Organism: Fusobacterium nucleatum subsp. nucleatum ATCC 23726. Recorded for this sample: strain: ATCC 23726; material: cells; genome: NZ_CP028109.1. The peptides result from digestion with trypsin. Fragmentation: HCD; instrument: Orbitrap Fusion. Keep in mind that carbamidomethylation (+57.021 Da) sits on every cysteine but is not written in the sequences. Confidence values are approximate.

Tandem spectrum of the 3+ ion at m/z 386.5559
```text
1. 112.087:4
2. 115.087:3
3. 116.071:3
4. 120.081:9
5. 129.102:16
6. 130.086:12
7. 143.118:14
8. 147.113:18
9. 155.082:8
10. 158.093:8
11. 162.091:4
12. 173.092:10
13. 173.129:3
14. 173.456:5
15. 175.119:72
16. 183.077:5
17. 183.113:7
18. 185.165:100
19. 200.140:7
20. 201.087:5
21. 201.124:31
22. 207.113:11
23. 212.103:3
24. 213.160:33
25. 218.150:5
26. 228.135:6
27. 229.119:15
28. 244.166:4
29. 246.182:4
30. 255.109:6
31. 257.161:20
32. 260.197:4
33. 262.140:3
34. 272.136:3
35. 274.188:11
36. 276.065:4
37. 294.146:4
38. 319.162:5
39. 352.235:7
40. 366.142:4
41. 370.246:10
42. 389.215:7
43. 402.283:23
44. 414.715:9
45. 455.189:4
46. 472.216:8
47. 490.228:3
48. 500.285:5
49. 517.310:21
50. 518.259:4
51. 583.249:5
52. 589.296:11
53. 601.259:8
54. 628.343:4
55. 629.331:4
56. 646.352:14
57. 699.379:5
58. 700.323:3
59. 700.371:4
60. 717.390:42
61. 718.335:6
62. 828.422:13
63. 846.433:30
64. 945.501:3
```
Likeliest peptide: VLVEAEDRVK
Confidence: 99%
Mods: none
Elemental formula: C50H88N14O17
Precursor mass error: +0.6 ppm
Stretches of unproven order: V1-L2
Peak annotations:
112.087,Imm-R-NH3
129.102,y1-H2O
130.086,y1-NH3
147.113,y1
173.092,int. EA-CO
183.077,int. EA-H2O
185.165,a2
201.087,int. EA
201.124,int. VE-CO
213.160,b2
229.119,int. VE
246.182,y2
272.136,int. DR
402.283,y3
414.715,y7-H2O^2+
472.216,int. AEDR
500.285,y4-NH3
517.310,y4
628.343,y5-H2O
629.331,y5-NH3
646.352,y5
699.379,y6-H2O
717.390,y6
828.422,y7-H2O
846.433,y7
945.501,y8